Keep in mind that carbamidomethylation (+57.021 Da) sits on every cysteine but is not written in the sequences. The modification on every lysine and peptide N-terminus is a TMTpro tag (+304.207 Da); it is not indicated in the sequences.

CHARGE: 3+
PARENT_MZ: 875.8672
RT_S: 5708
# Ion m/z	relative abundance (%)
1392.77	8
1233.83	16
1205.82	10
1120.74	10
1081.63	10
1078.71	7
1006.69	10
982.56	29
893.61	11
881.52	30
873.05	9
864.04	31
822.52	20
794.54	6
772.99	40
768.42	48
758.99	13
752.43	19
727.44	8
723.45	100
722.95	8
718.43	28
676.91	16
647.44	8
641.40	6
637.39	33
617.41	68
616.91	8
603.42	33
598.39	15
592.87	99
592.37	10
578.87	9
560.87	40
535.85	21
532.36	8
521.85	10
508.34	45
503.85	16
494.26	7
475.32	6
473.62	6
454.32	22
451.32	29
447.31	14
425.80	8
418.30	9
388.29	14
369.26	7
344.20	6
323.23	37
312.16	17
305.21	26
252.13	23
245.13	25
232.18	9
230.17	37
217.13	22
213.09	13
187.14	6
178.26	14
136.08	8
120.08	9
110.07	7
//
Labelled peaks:
213.09  internal PD
305.21  whole tag
312.16  internal PDV
447.31  b3^2+
451.32  y1
503.85  b4^2+
508.34  y2
532.36  b5^2+
560.87  b6^2+
617.41  b7^2+
637.39  y3
723.45  b9^2+
768.42  y4
772.99  b10^2+
794.54  b2
822.52  b11^2+
864.04  b12-H2O^2+
873.05  b12^2+
881.52  y5
893.61  b3
982.56  y6
1006.69  b4
1081.63  y7
1120.74  b6
1205.82  a7
1233.83  b7
1392.77  y10
Top candidate: GKVIGGLPDVVTIMEGK
Conf.: 99%
PTMs: only the fixed ones
Formula: C100[13C]21H208N22[15N]6O32S
Mass error: +1.6 ppm
Matched intensity: 54%
Bond coverage: 14 of 16
From protein: Myomesin 2 (Myom2, Q14BI5)
Stretches of unproven order: G1-K2, P8-D9

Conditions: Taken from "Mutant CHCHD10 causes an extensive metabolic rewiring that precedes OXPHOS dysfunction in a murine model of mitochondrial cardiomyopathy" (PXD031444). Sample: Mus musculus. Experimental condition: material: heart. The protein sample was treated with trypsin for digestion. Instrument: Orbitrap Fusion Lumos (fragmentation by HCD).